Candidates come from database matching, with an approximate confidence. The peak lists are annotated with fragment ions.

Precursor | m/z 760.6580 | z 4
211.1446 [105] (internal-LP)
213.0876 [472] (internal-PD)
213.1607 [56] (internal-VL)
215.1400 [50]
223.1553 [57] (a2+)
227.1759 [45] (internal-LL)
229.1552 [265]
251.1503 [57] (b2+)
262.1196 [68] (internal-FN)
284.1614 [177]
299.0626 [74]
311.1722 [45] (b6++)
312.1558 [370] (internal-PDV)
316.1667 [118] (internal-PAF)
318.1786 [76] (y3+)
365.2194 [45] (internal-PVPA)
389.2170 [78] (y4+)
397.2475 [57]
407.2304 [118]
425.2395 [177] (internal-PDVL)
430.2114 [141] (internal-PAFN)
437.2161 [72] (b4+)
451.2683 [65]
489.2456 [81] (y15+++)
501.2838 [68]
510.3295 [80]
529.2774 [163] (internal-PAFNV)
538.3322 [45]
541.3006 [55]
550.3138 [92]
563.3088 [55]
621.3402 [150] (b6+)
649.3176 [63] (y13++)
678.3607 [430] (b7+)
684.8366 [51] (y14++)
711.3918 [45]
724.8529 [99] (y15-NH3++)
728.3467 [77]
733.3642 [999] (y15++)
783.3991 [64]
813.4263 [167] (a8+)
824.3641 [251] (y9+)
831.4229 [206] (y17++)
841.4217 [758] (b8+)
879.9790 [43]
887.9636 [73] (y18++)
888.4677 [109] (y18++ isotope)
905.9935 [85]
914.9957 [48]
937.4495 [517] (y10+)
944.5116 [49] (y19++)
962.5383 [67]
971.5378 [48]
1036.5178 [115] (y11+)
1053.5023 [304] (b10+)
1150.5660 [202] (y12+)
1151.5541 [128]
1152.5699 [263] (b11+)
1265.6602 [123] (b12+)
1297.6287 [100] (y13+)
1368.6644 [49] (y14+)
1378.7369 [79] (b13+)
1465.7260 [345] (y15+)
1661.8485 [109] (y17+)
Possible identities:
  HIADLAGYPDVLLPVPAFNVIN[Ammonia-loss]GGSHAGNK, 65%
Precursor neutral mass: 3038.603 Da

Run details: Digestion enzyme: trypsin. MS instrument: Q Exactive HF.